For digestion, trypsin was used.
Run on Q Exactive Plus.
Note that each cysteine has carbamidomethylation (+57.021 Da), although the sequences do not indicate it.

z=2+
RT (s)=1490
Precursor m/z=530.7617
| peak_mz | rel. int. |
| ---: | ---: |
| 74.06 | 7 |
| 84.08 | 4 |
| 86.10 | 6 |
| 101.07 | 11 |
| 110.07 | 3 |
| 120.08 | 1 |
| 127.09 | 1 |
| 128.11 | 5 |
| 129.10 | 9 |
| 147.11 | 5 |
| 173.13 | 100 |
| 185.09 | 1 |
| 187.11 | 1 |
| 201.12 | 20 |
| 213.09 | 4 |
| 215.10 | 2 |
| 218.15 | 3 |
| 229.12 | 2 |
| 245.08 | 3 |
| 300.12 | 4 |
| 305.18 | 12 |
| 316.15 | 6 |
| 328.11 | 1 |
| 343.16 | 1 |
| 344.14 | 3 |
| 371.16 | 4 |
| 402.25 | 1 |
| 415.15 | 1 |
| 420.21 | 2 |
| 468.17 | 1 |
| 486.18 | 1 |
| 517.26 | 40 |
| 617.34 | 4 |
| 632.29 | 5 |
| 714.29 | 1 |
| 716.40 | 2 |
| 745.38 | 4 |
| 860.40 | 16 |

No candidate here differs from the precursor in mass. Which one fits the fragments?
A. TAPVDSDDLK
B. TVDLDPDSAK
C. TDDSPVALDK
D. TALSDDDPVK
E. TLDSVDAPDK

B = TVDLDPDSAK.

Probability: 0.99
Marked peaks:
  147.11 y1
  218.15 y2
  305.18 y3
  420.21 y4
  517.26 y5
  632.29 y6
  745.38 y7
  860.40 y8
  201.12 b2
  316.15 b3
  129.10 y1-H2O
  74.06 a1
  173.13 a2
  185.09 int DP-CO
  187.11 int VD-CO
  213.09 int DP
  215.10 int VD
  229.12 int DL
  300.12 int PDS
  328.11 int DPD
  344.14 int DLD
  371.16 int PDSA
  415.15 int DPDS
  84.08 imm. K-NH3
  86.10 imm. L/I